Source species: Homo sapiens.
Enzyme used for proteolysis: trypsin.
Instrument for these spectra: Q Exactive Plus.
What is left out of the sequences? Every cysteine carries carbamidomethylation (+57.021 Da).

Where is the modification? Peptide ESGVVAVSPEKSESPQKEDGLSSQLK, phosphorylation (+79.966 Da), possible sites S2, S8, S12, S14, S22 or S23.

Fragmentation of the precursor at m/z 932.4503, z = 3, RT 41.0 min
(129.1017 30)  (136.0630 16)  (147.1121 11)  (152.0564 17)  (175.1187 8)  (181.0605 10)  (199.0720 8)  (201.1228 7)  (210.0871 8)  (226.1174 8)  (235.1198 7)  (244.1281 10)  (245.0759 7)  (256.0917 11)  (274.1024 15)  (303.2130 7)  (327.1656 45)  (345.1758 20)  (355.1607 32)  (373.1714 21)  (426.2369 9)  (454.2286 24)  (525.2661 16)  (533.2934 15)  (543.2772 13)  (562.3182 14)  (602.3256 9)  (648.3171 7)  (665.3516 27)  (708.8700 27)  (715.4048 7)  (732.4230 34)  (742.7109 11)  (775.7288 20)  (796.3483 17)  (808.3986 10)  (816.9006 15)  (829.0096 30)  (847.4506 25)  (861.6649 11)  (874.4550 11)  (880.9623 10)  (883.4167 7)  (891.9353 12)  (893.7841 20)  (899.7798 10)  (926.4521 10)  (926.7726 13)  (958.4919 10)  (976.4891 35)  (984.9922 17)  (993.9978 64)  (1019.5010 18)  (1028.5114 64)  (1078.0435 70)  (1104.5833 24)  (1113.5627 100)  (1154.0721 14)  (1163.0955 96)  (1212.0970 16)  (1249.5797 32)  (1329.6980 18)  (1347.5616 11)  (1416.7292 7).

The modification is located at S8, i.e. ESGVVAVS(ph)PEKSESPQKEDGLSSQLK. A modification at S8 accounts for y15(2+) at 816.9006, y16(2+) at 880.9623 and y18(2+) at 993.9978, whereas one at S12 does not. Ion(s) b3 at 274.1024, b4 at 373.1714 and y22(2+) at 1212.0970: match for S8, no match for S2. y13(2+) at 708.8700, y15(2+) at 816.9006 and y18(2+) at 993.9978 will fit S8 but will not fit S14.

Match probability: 99%
Interpreted peaks: 129.1017 is y1-18, 147.1121 is y1, 199.0720 is b2-18, 201.1228 is int LS, 226.1174 is int PQ, 244.1281 is int SGV, 245.0759 is int ED, 256.0917 is b3-18, 274.1024 is b3, 345.1758 is a4, 355.1607 is b4-18, 373.1714 is b4, 454.2286 is b5-18, 525.2661 is b6-18, 543.2772 is b6, 562.3182 is y5, 665.3516 is y12(2+), 708.8700 is y13(2+), 715.4048 is y7-17, 732.4230 is y7, 808.3986 is y15-17(2+), 816.9006 is y15(2+), 847.4506 is y8, 880.9623 is y16(2+), 899.7798 is parent-98(3+), 926.4521 is parent-18(3+), 926.7726 is parent-17(3+), 958.4919 is y9-18, 976.4891 is y9, 984.9922 is y18-18(2+), 993.9978 is y18(2+), 1028.5114 is y19-98(2+), 1078.0435 is y20-98(2+), 1104.5833 is y10, 1113.5627 is y21-98(2+), 1163.0955 is y22-98(2+), 1212.0970 is y22(2+), 1329.6980 is y12, 1416.7292 is y13